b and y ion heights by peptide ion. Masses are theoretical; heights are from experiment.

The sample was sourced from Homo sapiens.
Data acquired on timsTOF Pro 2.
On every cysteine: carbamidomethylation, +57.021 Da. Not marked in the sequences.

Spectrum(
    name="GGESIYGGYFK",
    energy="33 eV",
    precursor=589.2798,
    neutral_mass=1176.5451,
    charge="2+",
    mz=np.array([244.093, 294.181, 331.125, 457.245, 514.266, 571.287, 734.351, 847.435, 934.467]),
    y=np.array([85, 74, 47, 58, 32, 54, 98, 43, 100]),
    ann=["b3", "y2", "b4", "y3", "y4", "y5", "y6", "y7", "y8"]
)

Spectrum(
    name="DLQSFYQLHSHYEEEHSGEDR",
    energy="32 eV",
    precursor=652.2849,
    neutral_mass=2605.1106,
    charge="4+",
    mz=np.array([229.118, 357.177, 444.209, 476.210, 544.218, 563.242, 591.277, 625.750, 678.820, 694.279, 700.301, 737.795, 806.325, 829.344, 862.867, 926.896, 958.386, 1008.428, 1081.962, 1087.429]),
    y=np.array([75, 99, 57, 75, 67, 100, 78, 70, 29, 74, 61, 79, 97, 33, 83, 96, 43, 47, 55, 77]),
    ann=["b2", "b3", "b4", "y4", "y9++", "y5", "b5", "y10++", "b11++", "y11++", "y6", "y12++", "y13++", "y7", "y14++", "y15++", "y8", "y16++", "y17++", "y9"]
)

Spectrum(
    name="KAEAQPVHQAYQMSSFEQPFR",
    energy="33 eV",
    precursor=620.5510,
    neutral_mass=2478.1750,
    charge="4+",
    mz=np.array([329.182, 419.240, 495.262, 528.278, 530.780, 547.299, 612.312, 676.341, 724.399, 741.862, 823.410, 861.458, 910.442, 989.516, 997.474, 1128.514]),
    y=np.array([43, 90, 72, 100, 58, 22, 81, 43, 56, 55, 38, 36, 52, 20, 18, 38]),
    ann=["b3", "y3", "b9++", "b5", "b10++", "y4", "b11++", "y5", "b7", "b13++", "y6", "b8", "y7", "b9", "y8", "y9"]
)

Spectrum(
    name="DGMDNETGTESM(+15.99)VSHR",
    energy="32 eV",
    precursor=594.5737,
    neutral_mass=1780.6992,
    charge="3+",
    mz=np.array([312.178, 419.123, 431.198, 498.278, 510.232, 533.166, 560.756, 625.278, 662.209, 682.299, 732.346, 739.812, 805.333, 820.278, 861.388, 962.436, 1019.457, 1050.368, 1120.505]),
    y=np.array([42, 32, 46, 21, 100, 25, 27, 67, 27, 34, 16, 28, 37, 24, 38, 23, 4, 12, 21]),
    ann=["y2", "b4", "y7++", "y4", "y9++", "b5", "y10++", "y11++", "b6", "y12++", "y6", "y13++", "y14++", "b8", "y7", "y8", "y9", "b10", "y10"]
)

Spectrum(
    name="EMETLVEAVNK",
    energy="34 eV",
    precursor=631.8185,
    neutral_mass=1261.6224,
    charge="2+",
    mz=np.array([360.224, 390.133, 431.261, 560.304, 604.265, 659.372, 772.456, 873.504, 1002.547, 1133.587]),
    y=np.array([50, 100, 81, 82, 51, 79, 59, 65, 57, 45]),
    ann=["y3", "b3", "y4", "y5", "b5", "y6", "y7", "y8", "y9", "y10"]
)

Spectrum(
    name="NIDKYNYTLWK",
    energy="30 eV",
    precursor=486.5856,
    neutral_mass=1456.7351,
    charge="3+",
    mz=np.array([333.192, 446.276, 471.256, 494.250, 547.324, 558.298, 615.811, 634.320, 656.322, 710.387, 748.362, 824.430, 987.493]),
    y=np.array([78, 66, 49, 100, 84, 50, 49, 40, 34, 43, 67, 37, 22]),
    ann=["y2", "y3", "b4", "y7++", "y4", "y8++", "y9++", "b5", "b10++", "y5", "b6", "y6", "y7"]
)

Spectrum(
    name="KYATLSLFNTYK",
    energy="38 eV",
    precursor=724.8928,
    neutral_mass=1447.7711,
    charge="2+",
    mz=np.array([292.166, 310.176, 363.203, 525.267, 577.334, 672.335, 872.451, 985.535, 1157.620, 1320.683]),
    y=np.array([67, 100, 52, 44, 51, 73, 75, 66, 36, 62]),
    ann=["b2", "y2", "b3", "y4", "b5", "y5", "y7", "y8", "y10", "y11"]
)

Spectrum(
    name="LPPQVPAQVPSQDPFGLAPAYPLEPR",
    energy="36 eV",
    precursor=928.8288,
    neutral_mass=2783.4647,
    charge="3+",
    mz=np.array([471.756, 507.274, 535.324, 611.351, 774.414, 831.472, 930.541, 942.504, 1013.541, 1183.647, 1427.768]),
    y=np.array([100, 76, 16, 53, 30, 33, 79, 26, 27, 45, 44]),
    ann=["y8++", "y9++", "b5", "y5", "y6", "b8", "b9", "y8", "y9", "y11", "y13"]
)

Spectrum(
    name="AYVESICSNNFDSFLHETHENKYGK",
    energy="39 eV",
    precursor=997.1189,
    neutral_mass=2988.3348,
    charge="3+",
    mz=np.array([334.176, 463.219, 550.251, 663.335, 823.365, 926.437, 1040.480, 1083.996, 1164.011, 1191.011, 1220.553, 1264.069, 1328.590, 1589.771]),
    y=np.array([36, 12, 37, 50, 27, 21, 32, 40, 43, 40, 100, 44, 33, 17]),
    ann=["b3", "b4", "b5", "b6", "b7", "y15++", "y17++", "y18++", "y19++", "b20++", "y20++", "y21++", "y22++", "y13"]
)